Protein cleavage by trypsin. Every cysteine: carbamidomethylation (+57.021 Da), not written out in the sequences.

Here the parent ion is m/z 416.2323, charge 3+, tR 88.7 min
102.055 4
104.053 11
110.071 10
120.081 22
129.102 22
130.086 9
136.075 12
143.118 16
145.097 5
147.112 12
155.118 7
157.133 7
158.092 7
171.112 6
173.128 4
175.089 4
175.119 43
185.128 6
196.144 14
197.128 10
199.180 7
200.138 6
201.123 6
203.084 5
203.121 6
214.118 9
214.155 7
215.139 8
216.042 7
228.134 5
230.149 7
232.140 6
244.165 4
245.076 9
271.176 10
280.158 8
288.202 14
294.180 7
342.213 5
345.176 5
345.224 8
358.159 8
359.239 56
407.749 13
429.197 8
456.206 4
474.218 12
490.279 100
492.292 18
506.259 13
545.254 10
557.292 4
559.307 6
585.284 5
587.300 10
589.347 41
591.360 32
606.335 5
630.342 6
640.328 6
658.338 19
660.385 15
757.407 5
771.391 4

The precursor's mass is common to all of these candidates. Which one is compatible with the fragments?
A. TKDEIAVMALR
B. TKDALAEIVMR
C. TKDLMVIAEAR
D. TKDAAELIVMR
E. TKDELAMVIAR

A, which is TKDEIAVMALR. Match counts for b and y ions: 12 for A, 4 for B, 3 for C, 4 for D and 9 for E.

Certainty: 0.99
Fragment matches: 102.055 imm. E | 104.053 imm. M | 143.118 AV-28 internal | 157.133 IA-28 internal | 158.092 y1-17 | 171.112 AV internal | 175.089 MA-28 internal | 175.119 y1 | 185.128 IA internal | 203.084 MA internal | 230.149 b2 | 245.076 DE internal | 271.176 y2-17 | 288.202 y2 | 342.213 y3-17 | 345.176 b3 | 358.159 DEI internal | 359.239 y3 | 429.197 DEIA internal | 456.206 b4-18 | 474.218 b4 | 490.279 y4 | 559.307 a5 | 587.300 b5 | 589.347 y5 | 630.342 a6 | 640.328 b6-18 | 658.338 b6 | 660.385 y6 | 757.407 b7